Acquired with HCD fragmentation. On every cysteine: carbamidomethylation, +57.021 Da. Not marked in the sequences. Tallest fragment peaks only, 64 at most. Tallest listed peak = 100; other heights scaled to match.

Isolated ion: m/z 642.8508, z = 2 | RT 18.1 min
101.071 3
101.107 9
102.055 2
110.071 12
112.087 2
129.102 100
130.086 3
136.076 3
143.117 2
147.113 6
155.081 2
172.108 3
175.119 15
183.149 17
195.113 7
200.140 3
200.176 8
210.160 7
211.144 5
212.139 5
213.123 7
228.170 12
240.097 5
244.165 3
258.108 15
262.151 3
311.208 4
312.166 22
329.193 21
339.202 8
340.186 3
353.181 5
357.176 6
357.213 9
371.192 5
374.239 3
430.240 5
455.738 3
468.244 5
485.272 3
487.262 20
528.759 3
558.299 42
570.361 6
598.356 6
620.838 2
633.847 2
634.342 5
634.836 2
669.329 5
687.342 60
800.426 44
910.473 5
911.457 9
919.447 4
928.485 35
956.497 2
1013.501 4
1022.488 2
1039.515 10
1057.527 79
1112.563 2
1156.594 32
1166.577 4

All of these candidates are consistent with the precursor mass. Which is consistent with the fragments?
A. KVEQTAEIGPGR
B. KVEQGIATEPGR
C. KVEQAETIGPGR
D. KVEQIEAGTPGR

D (KVEQIEAGTPGR). Totals of matched b and y ions: 10 for A, 10 for B, 10 for C and 15 for D.

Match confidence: 99%
Fragment matches:
- imm. Q, 101.071
- a1, 101.107
- imm. E, 102.055
- imm. R-NH3, 112.087
- int PG, 155.081
- y1, 175.119
- a2, 200.176
- b2-H2O, 210.160
- b2-NH3, 211.144
- b2, 228.170
- int EQ-H2O, 240.097
- int EQ, 258.108
- y3-NH3, 312.166
- y3, 329.193
- b3-H2O, 339.202
- b3-NH3, 340.186
- int EQI-H2O, 353.181
- int VEQ, 357.176
- b3, 357.213
- int EQI, 371.192
- y4, 430.240
- y9-H2O++, 455.738
- b4-NH3, 468.244
- b4, 485.272
- y5, 487.262
- y6, 558.299
- a5, 570.361
- b5, 598.356
- precursor-H2O++, 633.847
- y7-H2O, 669.329
- y7, 687.342
- y8, 800.426
- y9-H2O, 910.473
- y9-NH3, 911.457
- y9, 928.485
- b9, 956.497
- y10-H2O, 1039.515
- y10, 1057.527
- y11, 1156.594